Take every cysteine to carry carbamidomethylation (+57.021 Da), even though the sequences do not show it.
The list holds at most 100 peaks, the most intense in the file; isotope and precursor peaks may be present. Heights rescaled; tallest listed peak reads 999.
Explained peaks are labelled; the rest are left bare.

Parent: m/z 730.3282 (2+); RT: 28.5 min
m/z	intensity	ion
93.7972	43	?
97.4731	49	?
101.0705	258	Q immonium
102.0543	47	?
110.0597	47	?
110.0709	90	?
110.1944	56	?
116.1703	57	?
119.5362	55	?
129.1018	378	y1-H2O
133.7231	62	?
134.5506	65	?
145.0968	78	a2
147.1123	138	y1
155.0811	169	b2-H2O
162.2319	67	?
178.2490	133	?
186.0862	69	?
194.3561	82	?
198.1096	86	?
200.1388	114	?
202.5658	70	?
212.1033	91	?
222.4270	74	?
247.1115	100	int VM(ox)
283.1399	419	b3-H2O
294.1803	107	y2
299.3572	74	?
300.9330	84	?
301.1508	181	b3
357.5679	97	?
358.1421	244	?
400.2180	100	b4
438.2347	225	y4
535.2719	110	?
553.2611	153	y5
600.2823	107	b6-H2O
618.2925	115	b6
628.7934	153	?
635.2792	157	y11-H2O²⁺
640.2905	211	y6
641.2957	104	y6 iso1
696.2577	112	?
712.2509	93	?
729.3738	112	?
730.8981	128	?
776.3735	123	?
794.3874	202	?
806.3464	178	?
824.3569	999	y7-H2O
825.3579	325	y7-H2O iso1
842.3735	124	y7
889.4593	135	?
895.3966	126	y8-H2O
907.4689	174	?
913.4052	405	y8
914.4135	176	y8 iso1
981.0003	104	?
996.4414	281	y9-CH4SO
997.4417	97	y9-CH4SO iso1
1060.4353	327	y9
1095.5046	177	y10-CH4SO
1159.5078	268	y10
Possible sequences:
#1 ATQVM(ox)AW(ox)SDGSFK - 90%
Mods: oxidation on M5 and oxidation on W7; Calculated mass: 1458.6449 Da; Explained intensity: 64%

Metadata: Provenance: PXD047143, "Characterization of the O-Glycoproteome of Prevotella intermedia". Source organism: Prevotella intermedia ATCC 25611 = DSM 20706. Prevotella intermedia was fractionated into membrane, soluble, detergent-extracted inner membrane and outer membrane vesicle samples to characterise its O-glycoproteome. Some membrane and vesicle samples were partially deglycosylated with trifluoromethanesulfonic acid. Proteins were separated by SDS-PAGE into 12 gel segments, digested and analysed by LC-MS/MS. The sample: strain: ATCC 25611. Proteolysis was carried out with trypsin. Instrument | Orbitrap Fusion Lumos.